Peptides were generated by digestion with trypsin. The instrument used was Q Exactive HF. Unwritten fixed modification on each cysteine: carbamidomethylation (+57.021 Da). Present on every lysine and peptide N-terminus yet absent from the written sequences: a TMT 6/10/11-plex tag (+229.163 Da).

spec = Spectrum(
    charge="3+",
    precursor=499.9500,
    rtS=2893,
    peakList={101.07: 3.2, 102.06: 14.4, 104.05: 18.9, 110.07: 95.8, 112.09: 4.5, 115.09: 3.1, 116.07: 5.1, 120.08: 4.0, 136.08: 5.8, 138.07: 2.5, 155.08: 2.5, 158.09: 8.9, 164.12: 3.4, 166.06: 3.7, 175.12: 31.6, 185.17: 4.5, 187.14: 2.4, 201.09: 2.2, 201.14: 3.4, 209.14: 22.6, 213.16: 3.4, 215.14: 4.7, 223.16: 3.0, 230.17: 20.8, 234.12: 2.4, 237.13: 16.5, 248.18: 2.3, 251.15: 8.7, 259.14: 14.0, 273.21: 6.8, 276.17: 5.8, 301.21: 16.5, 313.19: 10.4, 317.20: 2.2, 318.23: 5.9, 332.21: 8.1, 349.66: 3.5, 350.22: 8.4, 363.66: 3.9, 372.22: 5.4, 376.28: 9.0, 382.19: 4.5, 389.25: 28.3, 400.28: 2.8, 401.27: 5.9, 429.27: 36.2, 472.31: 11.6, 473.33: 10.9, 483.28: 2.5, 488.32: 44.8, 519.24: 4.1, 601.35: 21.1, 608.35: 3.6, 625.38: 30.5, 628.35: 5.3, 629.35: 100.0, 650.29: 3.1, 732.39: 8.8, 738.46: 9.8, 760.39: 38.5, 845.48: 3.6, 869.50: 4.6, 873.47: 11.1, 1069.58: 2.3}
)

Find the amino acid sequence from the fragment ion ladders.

The precursor has m/z 499.9500 and charge 3+, which gives a neutral mass of 1496.828 Da.

y ions read from the C-terminal end; the starting point is water plus a proton (19.018):
y1 175.12: +156.10 = R
y2 276.17: +101.05 = T
y3 389.25: +113.08 = L/I
y4 488.32: +99.07 = V
y5 625.38: +137.06 = H
y6 738.46: +113.08 = L/I
y7 869.50: +131.04 = M
y9 1069.58: +200.08 = a gap, perhaps A + E
Step from the final y ion to the whole peptide (MH+): 428.26 = a gap, perhaps A + Q, after taking off the terminal +229.16

b series, N-terminal end first, starting from the mass of a proton (1.007):
b1 301.21: +300.20 = A with the terminal +229.16
b2 429.27: +128.06 = Q
b4 629.35: +200.08 = a gap, perhaps A + E
b5 760.39: +131.04 = M
b6 873.47: +113.08 = L/I

These singly charged ions give only part of the sequence: AQ<200.08>MLHVLTR. Read L as L or I.

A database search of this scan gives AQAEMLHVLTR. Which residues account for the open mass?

AE accounts for the 200.08 gap (calc. 200.080).
Its calculated mass is 1496.834 Da, and the precursor gives 1496.828.

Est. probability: 0.90
Annotated peaks:
* 175.12 = y1
* 276.17 = y2
* 389.25 = y3
* 488.32 = y4
* 625.38 = y5
* 313.19 = y5^2
* 738.46 = y6
* 869.50 = y7
* 1069.58 = y9
* 301.21 = b1
* 429.27 = b2
* 629.35 = b4
* 760.39 = b5
* 873.47 = b6
* 158.09 = y1-NH3
* 259.14 = y2-NH3
* 372.22 = y3-NH3
* 608.35 = y5-NH3
* 483.28 = b3-NH3
* 273.21 = a1
* 401.27 = a2
* 472.31 = a3
* 601.35 = a4
* 732.39 = a5
* 845.48 = a6
* 185.17 = internal-VL-CO
* 187.14 = internal-LT-CO
* 201.09 = internal-AE
* 209.14 = internal-HV-CO
* 213.16 = internal-VL
* 215.14 = internal-LT
* 223.16 = internal-LH-CO
* 237.13 = internal-HV
* 251.15 = internal-LH
* 350.22 = internal-LHV
* 382.19 = internal-MLH
* 101.07 = immonium Q
* 102.06 = immonium E
* 104.05 = immonium M
* 110.07 = immonium H
* 112.09 = immonium R-NH3
* 230.17 = intact tag